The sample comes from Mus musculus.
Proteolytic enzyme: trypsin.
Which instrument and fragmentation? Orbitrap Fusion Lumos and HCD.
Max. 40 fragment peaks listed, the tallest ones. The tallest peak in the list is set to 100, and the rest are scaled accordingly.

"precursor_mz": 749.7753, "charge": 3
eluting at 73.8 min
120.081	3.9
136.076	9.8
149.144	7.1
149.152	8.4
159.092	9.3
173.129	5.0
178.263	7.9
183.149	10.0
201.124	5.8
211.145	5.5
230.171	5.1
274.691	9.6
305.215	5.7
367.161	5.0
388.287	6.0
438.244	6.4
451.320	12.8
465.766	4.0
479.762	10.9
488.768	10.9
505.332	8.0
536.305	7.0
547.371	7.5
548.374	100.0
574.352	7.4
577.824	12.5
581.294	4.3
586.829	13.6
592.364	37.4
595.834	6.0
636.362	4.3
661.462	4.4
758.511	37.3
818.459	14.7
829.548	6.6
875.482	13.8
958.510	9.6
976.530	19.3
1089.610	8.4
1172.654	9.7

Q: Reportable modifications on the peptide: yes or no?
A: Reportable modification: yes; a TMTpro tag on the N-terminus and a TMTpro tag on K16.

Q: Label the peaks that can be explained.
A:
173.129 → internal LS-CO
183.149 → internal PL-CO
201.124 → internal LS
211.145 → internal PL
274.691 → y2++
305.215 → tag ion
451.320 → y1
505.332 → b2
548.374 → y2
574.352 → b3-H2O
592.364 → b3
661.462 → y3
758.511 → y4
818.459 → b5
829.548 → y5
875.482 → b6
958.510 → b7-H2O
976.530 → b7
1089.610 → b8
1172.654 → b9-H2O

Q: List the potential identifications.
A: {"[TMTpro]-SLSPEGTLTVEAPLPK[TMTpro]": "99%"}